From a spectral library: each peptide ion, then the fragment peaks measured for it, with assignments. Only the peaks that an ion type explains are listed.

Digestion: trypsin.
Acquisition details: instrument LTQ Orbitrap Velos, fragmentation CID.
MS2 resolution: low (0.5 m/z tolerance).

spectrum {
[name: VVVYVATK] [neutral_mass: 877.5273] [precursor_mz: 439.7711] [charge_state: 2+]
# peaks
171.1/136(a2) 199.1/207(b2)
298.2/30(b3) 418.4/23(y4)
431.0/27(parent-H2O²⁺) 581.4/123(y5)
631.4/10(b6) 680.4/999(y6)
681.4/53(y6 iso1) 779.5/32(y7)
}
Chance of being right: 99%

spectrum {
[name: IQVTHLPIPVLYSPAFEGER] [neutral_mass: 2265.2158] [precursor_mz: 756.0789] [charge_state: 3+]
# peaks
403.4/104(y7²⁺) 446.7/48(y8²⁺)
500.5/76(b9²⁺) 528.5/49(y9²⁺)
550.1/281(b10²⁺) 575.8/50(y10-H2O²⁺)
606.6/488(b11²⁺) 637.4/77(y5)
683.1/492(y12²⁺) 688.1/476(b12²⁺)
722.8/130(b13-H2O²⁺) 731.7/999(b13²⁺)
805.5/773(y7) 806.5/254(y7 iso1)
815.8/69(b15²⁺) 889.0/49(b16²⁺)
892.5/449(y8) 893.5/181(y8 iso1)
902.6/246(b8) 903.6/115(b8 iso1)
953.9/72(b17²⁺) 1055.6/352(y9)
1056.6/152(y9 iso1) 1098.7/96(b10)
1099.7/57(b10 iso1) 1168.6/102(y10)
1211.9/66(b11)
}
Chance of being right: 99%

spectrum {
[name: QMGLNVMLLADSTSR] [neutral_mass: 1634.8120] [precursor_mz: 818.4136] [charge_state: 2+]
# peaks
450.2/94(y4) 527.2/62(b5-NH3)
565.3/147(y5) 626.3/312(b6-NH3)
636.3/216(y6) 749.4/240(y7)
757.3/142(b7-NH3) 774.6/57(b7)
809.5/999(parent-H2O²⁺) 862.5/206(y8)
870.4/101(b8-NH3) 983.6/87(b9-NH3)
993.5/401(y9) 1000.6/106(b9)
1054.6/52(b10-NH3) 1092.6/175(y10)
1206.7/115(y11) 1376.8/98(y13)
}
Chance of being right: 99%